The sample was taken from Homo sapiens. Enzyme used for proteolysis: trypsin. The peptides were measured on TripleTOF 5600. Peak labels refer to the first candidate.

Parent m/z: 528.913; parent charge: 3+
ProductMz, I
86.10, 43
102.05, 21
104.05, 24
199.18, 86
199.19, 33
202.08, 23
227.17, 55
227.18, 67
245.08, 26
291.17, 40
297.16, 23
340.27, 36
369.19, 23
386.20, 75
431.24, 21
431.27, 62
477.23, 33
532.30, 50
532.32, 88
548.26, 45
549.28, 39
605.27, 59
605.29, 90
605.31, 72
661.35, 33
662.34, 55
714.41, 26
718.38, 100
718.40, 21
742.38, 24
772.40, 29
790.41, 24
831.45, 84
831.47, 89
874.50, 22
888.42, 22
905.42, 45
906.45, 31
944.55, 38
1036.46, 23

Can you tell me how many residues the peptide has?
14 amino acid residues.

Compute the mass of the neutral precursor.
1583.717 Da = 3 × (m/z − 1.00728).

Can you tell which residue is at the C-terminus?
K, that is, lysine.

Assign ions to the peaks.
- 431.27: y4
- 661.35: y6 +ET
- 790.41: y7 +E
- 905.42: y8 +D
- 1036.46: y9 +M
- 202.08: b2 +NS
- 386.20: b4 +IA
- 549.28: b5 +Y
- 297.16: b3-H2O
- 86.10: imm L/I
- 104.05: imm M

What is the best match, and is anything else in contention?
NSIAYMDEETGNLK (prob. 99%)

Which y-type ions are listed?
y4, y6, y7, y8 and y9.

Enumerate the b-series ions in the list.
b2, b4 and b5.